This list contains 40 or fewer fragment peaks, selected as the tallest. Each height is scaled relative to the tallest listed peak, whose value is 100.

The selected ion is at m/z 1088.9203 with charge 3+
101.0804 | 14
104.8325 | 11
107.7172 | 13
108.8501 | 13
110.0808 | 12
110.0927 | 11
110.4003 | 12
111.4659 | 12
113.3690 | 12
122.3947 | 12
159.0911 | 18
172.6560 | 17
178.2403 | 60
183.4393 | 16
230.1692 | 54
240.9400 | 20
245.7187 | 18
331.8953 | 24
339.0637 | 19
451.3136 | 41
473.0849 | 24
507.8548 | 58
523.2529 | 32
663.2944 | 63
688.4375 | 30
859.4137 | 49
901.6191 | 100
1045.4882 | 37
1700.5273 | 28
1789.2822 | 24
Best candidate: [TMT6plex]-C[Carbamidomethyl]GESPVWEEASDSLLFVDIPAK[TMT6plex]K[TMT6plex] (strong)
Modified residues: a TMT 6/10/11-plex tag on the N-terminus, carbamidomethylation on C1, a TMT 6/10/11-plex tag on K22 and a TMT 6/10/11-plex tag on K23; Theoretical neutral mass: 3263.7357 Da; Precursor error: +1.0 ppm; Explained intensity: 53%; Backbone bonds with an ion: 6 of 22; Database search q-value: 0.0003; Protein: Regucalcin (RGN, A0ABI7W8U4); Protein positions: 102-124; Taxon: Felis catus; Precursor neutral mass: 3263.739 Da
Fragment annotation: {"159.0911": "imm W", "230.1692": "tag ion", "451.3136": "y4^2", "507.8548": "y5^2", "663.2944": "b4", "688.4375": "y8^2", "859.4137": "b6", "901.6191": "y4", "1045.4882": "b7"}

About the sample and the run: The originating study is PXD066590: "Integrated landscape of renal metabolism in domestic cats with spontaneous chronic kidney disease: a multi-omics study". organism=Felis catus. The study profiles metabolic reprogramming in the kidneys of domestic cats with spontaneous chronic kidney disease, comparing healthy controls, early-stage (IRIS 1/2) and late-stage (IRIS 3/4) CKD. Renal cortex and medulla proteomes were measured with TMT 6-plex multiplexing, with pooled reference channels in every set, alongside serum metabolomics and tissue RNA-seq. Sample details: material: kidney cortex. For digestion, trypsin was used. Spectra from Orbitrap Fusion Lumos.